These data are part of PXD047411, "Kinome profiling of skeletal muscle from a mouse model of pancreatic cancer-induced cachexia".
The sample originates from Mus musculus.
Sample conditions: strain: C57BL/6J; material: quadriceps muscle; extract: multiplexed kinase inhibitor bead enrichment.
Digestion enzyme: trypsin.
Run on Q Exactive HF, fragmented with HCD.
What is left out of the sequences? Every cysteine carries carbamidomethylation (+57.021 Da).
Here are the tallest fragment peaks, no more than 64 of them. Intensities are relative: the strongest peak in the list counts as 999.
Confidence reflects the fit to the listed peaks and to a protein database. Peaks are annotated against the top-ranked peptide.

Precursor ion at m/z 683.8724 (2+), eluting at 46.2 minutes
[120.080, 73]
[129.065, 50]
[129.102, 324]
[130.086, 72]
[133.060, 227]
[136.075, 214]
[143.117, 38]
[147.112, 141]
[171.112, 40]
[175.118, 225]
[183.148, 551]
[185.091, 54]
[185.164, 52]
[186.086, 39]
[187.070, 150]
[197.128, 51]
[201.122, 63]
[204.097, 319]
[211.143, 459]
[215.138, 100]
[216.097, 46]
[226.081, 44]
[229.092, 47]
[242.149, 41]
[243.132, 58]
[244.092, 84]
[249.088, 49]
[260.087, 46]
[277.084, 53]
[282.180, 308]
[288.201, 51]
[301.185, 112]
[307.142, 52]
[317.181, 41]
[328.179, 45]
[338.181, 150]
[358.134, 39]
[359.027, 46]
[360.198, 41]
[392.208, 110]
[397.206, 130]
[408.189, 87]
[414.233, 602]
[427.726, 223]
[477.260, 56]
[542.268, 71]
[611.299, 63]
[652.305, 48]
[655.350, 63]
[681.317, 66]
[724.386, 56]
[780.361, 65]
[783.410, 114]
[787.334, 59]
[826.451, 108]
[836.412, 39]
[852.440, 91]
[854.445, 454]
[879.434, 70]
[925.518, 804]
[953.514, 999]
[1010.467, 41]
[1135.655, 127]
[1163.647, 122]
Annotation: 133.060: y1 +N; 204.097: y2 +A; 317.181: y3 +I; 414.233: y4 +P; 542.268: b4; 655.350: b5 +I; 783.410: b6 +Q; 392.208: b6²⁺; 854.445: b7 +A; 427.726: b7²⁺; 953.514: b8 +V; 477.260: b8²⁺; 1163.647: b10 +PI; 186.086: y2-H2O; 187.070: y2-NH3; 397.206: y4-NH3; 826.451: a7; 925.518: a8; 1135.655: a10; 282.180: int(PIA)
Sequences that fit:
1. RQEQIQAVPIAN (99%)
Modified residues: none; Formula: C58H99N19O19; Share of listed intensity explained: 55%; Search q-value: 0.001; Precursor neutral mass: 1365.730 Da; Specificity: one end was not made by the enzyme; Stretches of unproven order: R1-Q4